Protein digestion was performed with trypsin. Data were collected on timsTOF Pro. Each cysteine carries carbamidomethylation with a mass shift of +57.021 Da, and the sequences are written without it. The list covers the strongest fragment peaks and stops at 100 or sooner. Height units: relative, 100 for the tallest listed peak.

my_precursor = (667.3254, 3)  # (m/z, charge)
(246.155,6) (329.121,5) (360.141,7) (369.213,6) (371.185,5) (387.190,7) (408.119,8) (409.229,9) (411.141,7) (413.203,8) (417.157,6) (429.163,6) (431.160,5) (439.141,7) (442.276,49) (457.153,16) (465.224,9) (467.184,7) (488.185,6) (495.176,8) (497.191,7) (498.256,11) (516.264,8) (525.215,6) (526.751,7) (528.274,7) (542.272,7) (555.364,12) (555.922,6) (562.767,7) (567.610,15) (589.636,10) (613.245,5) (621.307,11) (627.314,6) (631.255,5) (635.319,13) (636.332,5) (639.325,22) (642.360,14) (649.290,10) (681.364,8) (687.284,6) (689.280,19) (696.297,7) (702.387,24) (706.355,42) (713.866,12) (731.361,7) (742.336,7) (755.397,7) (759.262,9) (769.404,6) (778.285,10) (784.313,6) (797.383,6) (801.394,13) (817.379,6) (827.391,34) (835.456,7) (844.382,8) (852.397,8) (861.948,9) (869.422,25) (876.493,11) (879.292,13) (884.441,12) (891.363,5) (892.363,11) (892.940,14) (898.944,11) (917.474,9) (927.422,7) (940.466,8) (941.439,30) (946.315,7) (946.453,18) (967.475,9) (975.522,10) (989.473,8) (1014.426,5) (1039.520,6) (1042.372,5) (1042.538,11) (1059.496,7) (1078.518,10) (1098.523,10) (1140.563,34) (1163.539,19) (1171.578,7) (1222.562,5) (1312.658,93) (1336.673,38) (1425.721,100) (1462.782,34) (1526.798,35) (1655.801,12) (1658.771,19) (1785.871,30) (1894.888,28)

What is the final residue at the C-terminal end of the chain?
K, lysine.

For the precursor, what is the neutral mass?
Result 1998.954 Da; calc: (m/z − 1.00728) × 3.

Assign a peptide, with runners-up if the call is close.
TNEETIATTVAYANAM[Oxidation]RK
Confidence: 99%

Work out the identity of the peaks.
b4-17: 457.153
y11^2: 621.307
y5: 635.319
y6-64: 642.360
y6: 706.355
b7-17: 742.336
y14-17^2: 755.397
y7-17: 852.397
y7: 869.422
y16-17^2: 884.441
y16^2: 892.940
b17^2: 927.422
y8: 940.466
y17-17^2: 941.439
y9-64: 975.522
y9: 1039.520
y10: 1140.563
y12: 1312.658
y13: 1425.721
y14-64: 1462.782
y14: 1526.798
y15: 1655.801
Probable second peptide in the scan: GLSEDEM[Oxidation]LPVAR [z=2] - y6 702.387, b7 778.285, b8 891.363, y8 946.453